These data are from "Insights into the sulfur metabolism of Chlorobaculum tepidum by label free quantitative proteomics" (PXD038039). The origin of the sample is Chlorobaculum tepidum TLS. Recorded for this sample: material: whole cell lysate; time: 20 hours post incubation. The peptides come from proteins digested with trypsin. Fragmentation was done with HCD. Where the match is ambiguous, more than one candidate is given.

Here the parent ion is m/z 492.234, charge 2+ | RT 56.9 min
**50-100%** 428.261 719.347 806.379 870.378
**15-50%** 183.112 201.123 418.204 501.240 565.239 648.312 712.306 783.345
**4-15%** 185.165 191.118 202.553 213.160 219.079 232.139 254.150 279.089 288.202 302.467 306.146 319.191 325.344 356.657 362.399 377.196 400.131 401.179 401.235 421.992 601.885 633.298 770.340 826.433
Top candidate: ISAFM[Oxidation]QDR 99%
Chemical formula: C41H66N12O14S
Matched intensity: 65%
Protein match: NADH-quinone oxidoreductase subunit H (nuoH, Q8KEB9)
Residues: 52-59
Residues the ladder does not order: Q6-R8
Peaks accounted for:
183.11 → b2-H2O+
201.12 → b2+
254.15 → b3-H2O+
306.15 → SAF internal
356.66 → y5++
401.18 → y3-NH3+
418.20 → y3+
501.24 → y4-CH4SO+
565.24 → y4+
648.31 → y5-CH4SO+
712.31 → y5+
719.35 → y6-CH4SO+
783.35 → y6+
806.38 → y7-CH4SO+
870.38 → y7+